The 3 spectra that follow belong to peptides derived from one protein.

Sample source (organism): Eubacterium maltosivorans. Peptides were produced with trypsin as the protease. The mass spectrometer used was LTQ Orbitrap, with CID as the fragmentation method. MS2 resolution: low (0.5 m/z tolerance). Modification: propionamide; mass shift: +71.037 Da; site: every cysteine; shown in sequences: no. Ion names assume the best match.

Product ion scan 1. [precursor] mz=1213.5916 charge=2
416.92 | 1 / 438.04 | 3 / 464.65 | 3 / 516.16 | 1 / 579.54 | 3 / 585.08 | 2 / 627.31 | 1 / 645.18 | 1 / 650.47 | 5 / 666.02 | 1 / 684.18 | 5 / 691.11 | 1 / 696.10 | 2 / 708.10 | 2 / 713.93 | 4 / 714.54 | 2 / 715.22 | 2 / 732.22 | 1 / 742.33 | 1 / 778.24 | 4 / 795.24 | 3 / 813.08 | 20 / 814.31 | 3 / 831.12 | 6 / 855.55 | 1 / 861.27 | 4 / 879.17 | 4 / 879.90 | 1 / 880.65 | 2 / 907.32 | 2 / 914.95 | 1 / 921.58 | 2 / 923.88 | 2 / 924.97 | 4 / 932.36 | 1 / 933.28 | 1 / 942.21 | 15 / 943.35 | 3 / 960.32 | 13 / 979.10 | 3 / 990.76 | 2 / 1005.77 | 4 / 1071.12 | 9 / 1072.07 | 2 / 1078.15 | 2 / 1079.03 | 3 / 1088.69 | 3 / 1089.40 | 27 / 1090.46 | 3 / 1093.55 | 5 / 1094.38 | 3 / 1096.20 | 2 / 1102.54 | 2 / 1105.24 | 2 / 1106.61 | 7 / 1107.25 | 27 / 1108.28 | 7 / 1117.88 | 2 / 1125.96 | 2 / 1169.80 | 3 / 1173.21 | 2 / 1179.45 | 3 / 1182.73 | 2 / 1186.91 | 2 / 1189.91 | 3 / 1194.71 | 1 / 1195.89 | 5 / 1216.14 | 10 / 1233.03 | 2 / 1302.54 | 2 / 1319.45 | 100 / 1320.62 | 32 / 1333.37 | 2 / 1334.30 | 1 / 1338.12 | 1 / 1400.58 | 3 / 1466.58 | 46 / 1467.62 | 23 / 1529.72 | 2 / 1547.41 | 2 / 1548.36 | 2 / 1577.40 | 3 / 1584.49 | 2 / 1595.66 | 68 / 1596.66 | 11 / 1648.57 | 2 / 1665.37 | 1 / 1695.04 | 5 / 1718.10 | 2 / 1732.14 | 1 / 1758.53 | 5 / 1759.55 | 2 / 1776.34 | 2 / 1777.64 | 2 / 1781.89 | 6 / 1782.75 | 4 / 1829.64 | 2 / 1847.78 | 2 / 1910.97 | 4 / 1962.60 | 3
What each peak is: 650.47 = y6 | 778.24 = y7 | 879.17 = y8 | 1093.55 = y10 | 1319.45 = y12 | 1466.58 = y13 | 1595.66 = y14 | 1781.89 = y16 | 1910.97 = y17 | 831.12 = b8 | 960.32 = b9 | 1107.25 = b10 | 1547.41 = b14 | 1847.78 = b17 | 1962.60 = b18 | 861.27 = y8-H2O | 813.08 = b8-H2O | 942.21 = b9-H2O | 1089.40 = b10-H2O | 1529.72 = b14-H2O | 1829.64 = b17-H2O | 943.35 = b9-H2O isotope | 1090.46 = b10-H2O isotope | 1094.38 = y10 isotope | 1108.28 = b10 isotope | 1320.62 = y12 isotope | 1467.62 = y13 isotope | 1548.36 = b14 isotope | 1596.66 = y14 isotope | 1782.75 = y16 isotope
Interpretation: SSIEVESVEFPEDVTQADFVAK (0.99)

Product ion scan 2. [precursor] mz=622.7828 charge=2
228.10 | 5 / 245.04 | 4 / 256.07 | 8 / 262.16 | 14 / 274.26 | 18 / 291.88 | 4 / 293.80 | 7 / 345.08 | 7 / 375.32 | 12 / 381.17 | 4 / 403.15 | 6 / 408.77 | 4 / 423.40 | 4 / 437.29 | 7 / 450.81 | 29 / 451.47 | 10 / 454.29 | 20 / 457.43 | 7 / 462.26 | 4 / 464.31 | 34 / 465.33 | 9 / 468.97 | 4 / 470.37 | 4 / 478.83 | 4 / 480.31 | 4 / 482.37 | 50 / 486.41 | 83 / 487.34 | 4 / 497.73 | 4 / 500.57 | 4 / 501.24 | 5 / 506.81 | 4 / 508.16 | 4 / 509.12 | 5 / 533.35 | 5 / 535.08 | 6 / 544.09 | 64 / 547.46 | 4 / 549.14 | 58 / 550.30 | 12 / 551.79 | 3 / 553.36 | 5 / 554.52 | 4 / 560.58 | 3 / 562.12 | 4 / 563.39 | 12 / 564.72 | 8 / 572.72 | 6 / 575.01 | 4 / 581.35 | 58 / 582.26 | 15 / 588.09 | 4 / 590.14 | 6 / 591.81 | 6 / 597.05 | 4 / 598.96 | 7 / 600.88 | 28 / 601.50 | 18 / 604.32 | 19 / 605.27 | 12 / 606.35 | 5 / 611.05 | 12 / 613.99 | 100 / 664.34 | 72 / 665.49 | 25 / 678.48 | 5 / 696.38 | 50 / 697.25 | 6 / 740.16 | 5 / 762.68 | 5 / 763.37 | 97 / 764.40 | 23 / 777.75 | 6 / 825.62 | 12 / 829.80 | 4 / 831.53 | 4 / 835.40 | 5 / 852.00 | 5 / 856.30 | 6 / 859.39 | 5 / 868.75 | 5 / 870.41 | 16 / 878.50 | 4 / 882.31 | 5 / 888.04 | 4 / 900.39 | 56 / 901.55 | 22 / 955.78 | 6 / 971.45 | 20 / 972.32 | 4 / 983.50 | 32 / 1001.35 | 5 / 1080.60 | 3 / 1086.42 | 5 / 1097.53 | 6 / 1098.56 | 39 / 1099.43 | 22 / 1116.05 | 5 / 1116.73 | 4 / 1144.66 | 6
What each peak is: 262.16 = y2 | 375.32 = y3 | 549.14 = y4 | 664.34 = y5 | 763.37 = y6 | 900.39 = y7 | 450.81 = y7++ | 971.45 = y8 | 486.41 = y8++ | 544.09 = y9++ | 274.26 = b3 | 345.08 = b4 | 482.37 = b5 | 581.35 = b6 | 696.38 = b7 | 870.41 = b8 | 983.50 = b9 | 1098.56 = b10 | 256.07 = b3-H2O | 464.31 = b5-H2O | 1080.60 = b10-H2O | 454.29 = a5 | 563.39 = b6-H2O or y10-H2O++ | 613.99 = precursor-H2O++ | 465.33 = b5-H2O isotope | 550.30 = y4 isotope | 582.26 = b6 isotope | 665.49 = y5 isotope | 697.25 = b7 isotope | 764.40 = y6 isotope | 901.55 = y7 isotope | 972.32 = y8 isotope | 1099.43 = b10 isotope
Interpretation: TGDAHVDCLDK (0.99)

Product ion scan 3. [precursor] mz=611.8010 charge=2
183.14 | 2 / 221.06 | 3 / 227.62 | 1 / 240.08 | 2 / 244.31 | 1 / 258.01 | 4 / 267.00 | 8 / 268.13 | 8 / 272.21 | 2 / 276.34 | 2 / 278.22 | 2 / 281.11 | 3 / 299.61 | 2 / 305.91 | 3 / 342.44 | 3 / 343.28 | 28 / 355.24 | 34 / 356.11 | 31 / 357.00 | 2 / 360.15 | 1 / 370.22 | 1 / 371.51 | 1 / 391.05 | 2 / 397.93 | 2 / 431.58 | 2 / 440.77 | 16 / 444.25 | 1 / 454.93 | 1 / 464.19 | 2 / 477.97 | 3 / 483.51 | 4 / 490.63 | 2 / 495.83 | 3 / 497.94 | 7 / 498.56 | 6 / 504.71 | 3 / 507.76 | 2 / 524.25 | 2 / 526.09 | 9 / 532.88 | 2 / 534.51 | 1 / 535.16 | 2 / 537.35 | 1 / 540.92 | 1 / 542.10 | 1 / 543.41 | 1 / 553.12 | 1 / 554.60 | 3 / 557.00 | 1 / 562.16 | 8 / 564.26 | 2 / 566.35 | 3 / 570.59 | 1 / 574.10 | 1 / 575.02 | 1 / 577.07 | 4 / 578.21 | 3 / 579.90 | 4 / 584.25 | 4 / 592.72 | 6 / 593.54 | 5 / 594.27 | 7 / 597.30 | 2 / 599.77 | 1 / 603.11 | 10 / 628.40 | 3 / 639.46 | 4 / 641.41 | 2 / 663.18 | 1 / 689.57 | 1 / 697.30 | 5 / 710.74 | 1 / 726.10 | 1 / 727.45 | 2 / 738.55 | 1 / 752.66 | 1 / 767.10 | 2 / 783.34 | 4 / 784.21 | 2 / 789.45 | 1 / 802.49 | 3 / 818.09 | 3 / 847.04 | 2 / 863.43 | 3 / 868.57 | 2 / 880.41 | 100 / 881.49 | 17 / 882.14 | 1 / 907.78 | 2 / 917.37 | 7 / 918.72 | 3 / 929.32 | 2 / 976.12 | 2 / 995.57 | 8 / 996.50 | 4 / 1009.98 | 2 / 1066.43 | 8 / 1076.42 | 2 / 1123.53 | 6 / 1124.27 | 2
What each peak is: 526.09 = y4 | 639.46 = y5 | 783.34 = y7 | 880.41 = y8 | 440.77 = y8++ | 995.57 = y9 | 1066.43 = y10 | 1123.53 = y11 | 343.28 = b4 | 584.25 = b7 | 697.30 = b8 | 1076.42 = b11 | 863.43 = y8-NH3 | 566.35 = b7-H2O | 603.11 = precursor-H2O++ | 881.49 = y8 isotope | 996.50 = y9 isotope
Interpretation: VGADPGSISYEK (0.99)

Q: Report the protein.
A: Bifunctional protein FolD (folD, A0A4P9CB19).

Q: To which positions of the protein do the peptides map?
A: VGADPGSISYEK (40-51), SSIEVESVEFPEDVTQADFVAK (60-81), TGDAHVDCLDK (253-263).

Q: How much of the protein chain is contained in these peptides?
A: The sequence coverage is 45 of 300 residues, equal to 15%.